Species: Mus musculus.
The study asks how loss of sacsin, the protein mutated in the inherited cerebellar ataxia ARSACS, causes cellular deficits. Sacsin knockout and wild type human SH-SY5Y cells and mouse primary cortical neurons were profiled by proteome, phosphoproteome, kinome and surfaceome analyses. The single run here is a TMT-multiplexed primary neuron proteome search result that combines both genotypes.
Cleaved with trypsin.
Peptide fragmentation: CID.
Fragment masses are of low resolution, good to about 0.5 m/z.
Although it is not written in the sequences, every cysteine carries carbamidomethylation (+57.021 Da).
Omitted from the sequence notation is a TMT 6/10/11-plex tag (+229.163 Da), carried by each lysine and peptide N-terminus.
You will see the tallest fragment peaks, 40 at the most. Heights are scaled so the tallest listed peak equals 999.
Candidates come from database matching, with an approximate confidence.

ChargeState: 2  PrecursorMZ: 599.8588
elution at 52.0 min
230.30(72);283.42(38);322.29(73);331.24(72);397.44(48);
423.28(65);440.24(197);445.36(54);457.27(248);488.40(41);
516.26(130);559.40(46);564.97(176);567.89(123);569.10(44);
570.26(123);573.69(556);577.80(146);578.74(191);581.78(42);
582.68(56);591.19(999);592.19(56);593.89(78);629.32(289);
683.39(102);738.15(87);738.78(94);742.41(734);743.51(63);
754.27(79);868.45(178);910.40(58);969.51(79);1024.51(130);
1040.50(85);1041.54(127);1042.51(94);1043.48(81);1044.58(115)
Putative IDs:
#1 TNALLPANR (confidence 99%)
Monoisotopic mass: 1197.7033 Da
Mass error: -0.2 ppm
Matched intensity: 58%
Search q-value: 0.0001
Precursor neutral mass: 1197.703 Da
Order not fixed by the main ion series: P6-A7
Annotation:
| m/z | ion |
|---|---|
| 457.27 | y4+ |
| 570.26 | y5+ |
| 683.39 | y6+ |
| 754.27 | y7+ |
| 868.45 | y8+ |
| 331.24 | b1+ |
| 445.36 | b2+ |
| 516.26 | b3+ |
| 629.32 | b4+ |
| 742.41 | b5+ |
| 910.40 | b7+ |
| 1024.51 | b8+ |
| 440.24 | y4-NH3+ |
| 488.40 | a3+ |
| 591.19 | prec-H2O++ |
| 743.51 | b5+ isotope |